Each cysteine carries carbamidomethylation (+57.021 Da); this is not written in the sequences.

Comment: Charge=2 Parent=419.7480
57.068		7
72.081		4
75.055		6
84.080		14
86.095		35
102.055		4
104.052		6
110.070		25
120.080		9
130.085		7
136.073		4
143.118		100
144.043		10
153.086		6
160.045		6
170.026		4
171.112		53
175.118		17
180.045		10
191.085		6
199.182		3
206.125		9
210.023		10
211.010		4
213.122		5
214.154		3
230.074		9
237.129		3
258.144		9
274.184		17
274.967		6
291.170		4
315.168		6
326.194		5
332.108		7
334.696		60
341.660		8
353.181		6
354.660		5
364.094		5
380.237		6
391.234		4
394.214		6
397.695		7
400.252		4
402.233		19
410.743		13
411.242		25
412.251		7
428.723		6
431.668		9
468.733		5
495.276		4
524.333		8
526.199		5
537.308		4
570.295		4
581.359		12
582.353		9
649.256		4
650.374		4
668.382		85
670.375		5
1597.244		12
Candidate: GISGLHVR [near certain]
PTMs: none | Formula: C36H63N13O10 | Precursor mass error: -0.8 ppm | Intensity explained: 62% | Bond coverage: 7 of 7 | Protein match: Small ribosomal subunit protein uS11 (rps11P, I3R8A7) | Protein positions: 71-78 | Cleavage: one end was not made by the enzyme
Peak assignments:
57.068		7 <unassigned>
72.081		4 <imm. V>
75.055		6 <unassigned>
84.080		14 <unassigned>
86.095		35 <imm. L/I>
102.055		4 <unassigned>
104.052		6 <unassigned>
110.070		25 <imm. H>
120.080		9 <unassigned>
130.085		7 <unassigned>
136.073		4 <unassigned>
143.118		100 <a2>
144.043		10 <unassigned>
153.086		6 <unassigned>
160.045		6 <unassigned>
170.026		4 <unassigned>
171.112		53 <b2>
175.118		17 <y1>
180.045		10 <unassigned>
191.085		6 <unassigned>
199.182		3 <unassigned>
206.125		9 <unassigned>
210.023		10 <unassigned>
211.010		4 <unassigned>
213.122		5 <unassigned>
214.154		3 <unassigned>
230.074		9 <unassigned>
237.129		3 <unassigned>
258.144		9 <b3>
274.184		17 <y2>
274.967		6 <unassigned>
291.170		4 <unassigned>
315.168		6 <b4>
326.194		5 <unassigned>
332.108		7 <unassigned>
334.696		60 <y6(2+)>
341.660		8 <unassigned>
353.181		6 <unassigned>
354.660		5 <unassigned>
364.094		5 <unassigned>
380.237		6 <unassigned>
391.234		4 <y7(2+)>
394.214		6 <y3-NH3>
397.695		7 <unassigned>
400.252		4 <unassigned>
402.233		19 <unassigned>
410.743		13 <parent-H2O(2+)>
411.242		25 <y3>
412.251		7 <unassigned>
428.723		6 <unassigned>
431.668		9 <unassigned>
468.733		5 <unassigned>
495.276		4 <unassigned>
524.333		8 <y4>
526.199		5 <unassigned>
537.308		4 <unassigned>
570.295		4 <unassigned>
581.359		12 <y5>
582.353		9 <unassigned>
649.256		4 <unassigned>
650.374		4 <y6-H2O>
668.382		85 <y6>
670.375		5 <unassigned>
1597.244		12 <unassigned>

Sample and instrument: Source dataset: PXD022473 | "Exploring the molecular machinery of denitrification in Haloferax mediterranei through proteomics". The analysed material came from Haloferax mediterranei ATCC 33500. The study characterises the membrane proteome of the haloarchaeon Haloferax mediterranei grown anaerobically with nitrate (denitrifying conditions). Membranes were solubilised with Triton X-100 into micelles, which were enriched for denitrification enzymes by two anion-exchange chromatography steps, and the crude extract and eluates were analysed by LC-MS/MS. Sample conditions: strain: R-4 (ATCC 33500); material: membrane fraction (detergent micelles); genotype: wild type; treatment: anaerobic with 50 mM nitrate (denitrifying); time: 6 days anaerobic incubation; medium: 20% salt water with 0.5% yeast extract; extract: Triton X-100 solubilised membrane proteins; method: reversed-phase peptide LC, positive ESI QTOF, Auto MS/MS. Digested with trypsin. Fragmentation | CID.